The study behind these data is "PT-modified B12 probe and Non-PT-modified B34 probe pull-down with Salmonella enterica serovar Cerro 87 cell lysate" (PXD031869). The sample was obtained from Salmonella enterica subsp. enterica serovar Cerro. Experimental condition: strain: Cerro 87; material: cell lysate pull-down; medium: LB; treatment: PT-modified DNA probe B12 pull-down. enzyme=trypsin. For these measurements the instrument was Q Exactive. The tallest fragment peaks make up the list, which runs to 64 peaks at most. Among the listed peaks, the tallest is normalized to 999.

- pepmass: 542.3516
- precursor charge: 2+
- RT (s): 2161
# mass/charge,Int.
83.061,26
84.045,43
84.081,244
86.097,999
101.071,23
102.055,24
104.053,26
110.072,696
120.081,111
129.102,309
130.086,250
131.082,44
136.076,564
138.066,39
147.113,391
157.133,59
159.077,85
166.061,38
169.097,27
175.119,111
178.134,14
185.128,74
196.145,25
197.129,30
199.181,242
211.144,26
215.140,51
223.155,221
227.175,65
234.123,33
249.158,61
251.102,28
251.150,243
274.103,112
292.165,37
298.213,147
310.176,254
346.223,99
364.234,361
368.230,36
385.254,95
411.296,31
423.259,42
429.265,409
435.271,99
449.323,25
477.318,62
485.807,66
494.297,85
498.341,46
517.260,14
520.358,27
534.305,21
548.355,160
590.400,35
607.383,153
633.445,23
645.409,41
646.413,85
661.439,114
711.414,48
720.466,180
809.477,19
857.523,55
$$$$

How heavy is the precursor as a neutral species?
Neutral mass = 2 × (m/z − 1.00728) = 1082.689 Da.

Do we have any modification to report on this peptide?
No, none to report.

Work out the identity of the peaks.
86.097 (Imm-L/I), 110.072 (Imm-H), 136.076 (Imm-Y), 429.265 (y7++), 147.113 (y1+), 364.234 (b3+), 129.102 (y1-H2O+), 310.176 (y2+), 130.086 (y1-NH3+), 84.081 (Imm-K-NH3), 251.150 (int. LH), 199.181 (a2+), 223.155 (int. LH-CO), 720.466 (y6+), 607.383 (y5+), 298.213 (int. ILA), 661.439 (b6+), 346.223 (b3-H2O+), 435.271 (int. HILA), 494.297 (y4+), 185.128 (int. LA), 485.807 (y8++), 227.175 (b2+), 477.318 (b4+), 157.133 (int. LA-CO), 857.523 (y7+), 423.259 (y3+), 292.165 (y2-H2O+), 590.400 (b5+), 411.296 (int. ILAL), 449.323 (a4+), 633.445 (a6+)

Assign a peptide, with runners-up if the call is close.
LLHILALYK 0.99

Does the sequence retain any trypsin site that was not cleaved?
Count: 0.